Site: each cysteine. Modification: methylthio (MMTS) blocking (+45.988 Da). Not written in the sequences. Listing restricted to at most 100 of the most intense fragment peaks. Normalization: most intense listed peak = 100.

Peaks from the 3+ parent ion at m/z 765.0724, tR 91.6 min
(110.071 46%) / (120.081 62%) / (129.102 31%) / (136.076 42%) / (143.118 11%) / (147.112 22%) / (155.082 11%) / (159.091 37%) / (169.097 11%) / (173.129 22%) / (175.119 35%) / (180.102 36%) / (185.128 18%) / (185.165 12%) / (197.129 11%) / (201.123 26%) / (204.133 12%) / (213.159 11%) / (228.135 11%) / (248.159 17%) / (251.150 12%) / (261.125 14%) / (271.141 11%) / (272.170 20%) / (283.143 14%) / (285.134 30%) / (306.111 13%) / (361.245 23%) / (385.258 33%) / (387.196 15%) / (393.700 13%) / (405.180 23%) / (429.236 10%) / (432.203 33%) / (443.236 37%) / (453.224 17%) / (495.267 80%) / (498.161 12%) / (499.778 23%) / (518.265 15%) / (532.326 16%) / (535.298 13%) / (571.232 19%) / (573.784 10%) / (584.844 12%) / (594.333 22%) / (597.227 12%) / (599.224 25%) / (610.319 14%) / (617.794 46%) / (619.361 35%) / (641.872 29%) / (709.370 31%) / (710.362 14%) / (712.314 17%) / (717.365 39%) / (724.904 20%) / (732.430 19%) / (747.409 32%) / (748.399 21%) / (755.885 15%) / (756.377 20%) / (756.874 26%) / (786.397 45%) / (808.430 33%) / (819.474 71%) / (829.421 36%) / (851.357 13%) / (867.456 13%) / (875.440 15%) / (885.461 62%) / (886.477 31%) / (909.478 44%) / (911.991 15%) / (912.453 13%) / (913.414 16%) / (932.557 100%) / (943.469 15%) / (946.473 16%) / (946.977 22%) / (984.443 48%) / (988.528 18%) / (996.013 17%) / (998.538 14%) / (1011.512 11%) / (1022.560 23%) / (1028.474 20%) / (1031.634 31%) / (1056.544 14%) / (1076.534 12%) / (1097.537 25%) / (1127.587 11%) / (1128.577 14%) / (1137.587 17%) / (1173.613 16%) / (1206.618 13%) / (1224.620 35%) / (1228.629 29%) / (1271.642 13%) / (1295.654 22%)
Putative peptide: FHSVPAFVLASDLTVDVPGHGK (99%)
Mods: none
Chemical formula: C106H161N27O30
Theoretical neutral mass: 2292.1903 Da
Intensity explained: 33%
Bonds covered: 15 of 21
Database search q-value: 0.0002
Protein match: trans-L-3-hydroxyproline dehydratase (L3hypdh, A6HC29)
Location: 159-180
Neutral mass: 2292.195 Da
Order taken from the database: F1-H2, S3-V4, P5-F7, P18-H20
Fragment annotation: 147.112 (y1); 204.133 (y2); 495.267 (y5); 594.333 (y6); 709.370 (y7); 808.430 (y8); 909.478 (y9); 1022.560 (y10); 1137.587 (y11); 1224.620 (y12); 1295.654 (y13); 911.991 (y18^2); 285.134 (b2); 786.397 (b7); 393.700 (b7^2); 885.461 (b8); 443.236 (b8^2); 998.538 (b9); 499.778 (b9^2); 535.298 (b10^2); 1271.642 (b12); 129.102 (y1-18); 1206.618 (y12-18); 453.224 (b4-18); 867.456 (b8-18); 429.236 (int. DLTV); 110.071 (imm(H)); 120.081 (imm(F))

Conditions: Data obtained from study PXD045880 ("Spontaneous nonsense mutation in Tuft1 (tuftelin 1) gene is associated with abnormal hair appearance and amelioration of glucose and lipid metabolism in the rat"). The sample is from Rattus norvegicus. Sample details: strain: BXH6 recombinant inbred; material: liver; genotype: wild type. Digestion enzyme: trypsin. The spectra come from Orbitrap Exploris 480, and fragmentation was by HCD.